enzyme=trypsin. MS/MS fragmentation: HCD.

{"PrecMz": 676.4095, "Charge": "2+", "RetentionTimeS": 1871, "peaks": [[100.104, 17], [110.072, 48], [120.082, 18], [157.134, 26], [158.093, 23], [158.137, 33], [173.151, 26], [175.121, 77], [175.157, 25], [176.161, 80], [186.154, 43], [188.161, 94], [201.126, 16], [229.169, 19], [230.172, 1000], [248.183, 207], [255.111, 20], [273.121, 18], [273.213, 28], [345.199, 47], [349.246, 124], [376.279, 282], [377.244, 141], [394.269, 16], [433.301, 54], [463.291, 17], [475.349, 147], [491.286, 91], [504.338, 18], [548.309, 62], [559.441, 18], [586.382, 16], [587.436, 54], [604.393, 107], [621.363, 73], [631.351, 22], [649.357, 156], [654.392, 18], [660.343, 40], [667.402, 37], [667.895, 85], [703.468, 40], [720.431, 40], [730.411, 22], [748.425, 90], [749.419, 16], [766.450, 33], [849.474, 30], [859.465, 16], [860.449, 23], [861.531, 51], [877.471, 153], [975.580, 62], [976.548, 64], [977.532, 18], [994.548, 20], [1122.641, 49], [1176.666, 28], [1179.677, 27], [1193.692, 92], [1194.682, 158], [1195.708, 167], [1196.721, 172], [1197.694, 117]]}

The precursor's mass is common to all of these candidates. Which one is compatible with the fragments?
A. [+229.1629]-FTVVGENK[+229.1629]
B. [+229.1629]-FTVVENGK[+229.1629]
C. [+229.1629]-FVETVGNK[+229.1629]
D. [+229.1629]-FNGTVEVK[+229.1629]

D fits best.

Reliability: 0.99
Assigned peaks: 120.082 [imm F]; 230.172 [whole tag]; 255.111 [internal NGT-H2O]; 273.121 [internal NGT]; 349.246 [a1]; 376.279 [y1]; 377.244 [b1]; 463.291 [a2]; 475.349 [y2]; 491.286 [b2]; 548.309 [b3]; 586.382 [y3-H2O]; 604.393 [y3]; 621.363 [a4]; 631.351 [b4-H2O]; 649.357 [b4]; 667.402 [precursor-H2O++]; 667.895 [precursor-NH3++]; 703.468 [y4]; 720.431 [a5]; 730.411 [b5-H2O]; 748.425 [b5]; 849.474 [a6]; 859.465 [b6-H2O]; 860.449 [b6-NH3]; 861.531 [y6]; 877.471 [b6]; 975.580 [y7]; 976.548 [b7]